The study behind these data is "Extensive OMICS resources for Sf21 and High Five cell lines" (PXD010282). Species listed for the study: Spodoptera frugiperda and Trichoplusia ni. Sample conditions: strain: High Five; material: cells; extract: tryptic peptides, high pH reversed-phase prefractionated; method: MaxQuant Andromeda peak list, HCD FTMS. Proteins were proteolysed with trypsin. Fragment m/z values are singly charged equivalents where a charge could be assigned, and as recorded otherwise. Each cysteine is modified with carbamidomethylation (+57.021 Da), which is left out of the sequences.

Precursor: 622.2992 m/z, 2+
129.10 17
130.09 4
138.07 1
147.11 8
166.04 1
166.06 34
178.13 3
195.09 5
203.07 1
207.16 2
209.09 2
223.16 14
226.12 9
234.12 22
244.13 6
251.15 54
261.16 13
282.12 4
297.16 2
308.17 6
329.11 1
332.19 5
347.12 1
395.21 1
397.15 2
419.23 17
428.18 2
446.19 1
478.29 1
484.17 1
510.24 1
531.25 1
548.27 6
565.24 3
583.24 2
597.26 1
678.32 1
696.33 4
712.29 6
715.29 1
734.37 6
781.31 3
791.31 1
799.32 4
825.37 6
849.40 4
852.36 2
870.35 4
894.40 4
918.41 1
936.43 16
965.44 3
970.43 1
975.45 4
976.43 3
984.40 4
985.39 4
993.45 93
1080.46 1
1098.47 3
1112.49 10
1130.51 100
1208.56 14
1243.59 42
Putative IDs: {"IHGSDSVESANK": 0.99}
Calculated monoisotopic mass: 1242.5840 Da
Cleavages seen: 11 of 11
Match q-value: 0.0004
Peptide ends: one end was not made by the enzyme
Residues the ladder does not order: none
Peak identities:
147.11 y1
261.16 y2
332.19 y3
419.23 y4
548.27 y5
734.37 y7
849.40 y8
936.43 y9
993.45 y10
1130.51 y11
251.15 b2
308.17 b3
395.21 b4
510.24 b5
597.26 b6
696.33 b7
825.37 b8
129.10 y1-H2O
130.09 y1-NH3
244.13 y2-NH3
918.41 y9-H2O
975.45 y10-H2O
976.43 y10-NH3
1112.49 y11-H2O
678.32 b7-H2O
894.40 b9-H2O
1080.46 b11-NH3
223.16 a2
1243.59 parent
195.09 internal HG
203.07 internal SD
282.12 internal HGS
347.12 internal GSDS
397.15 internal HGSD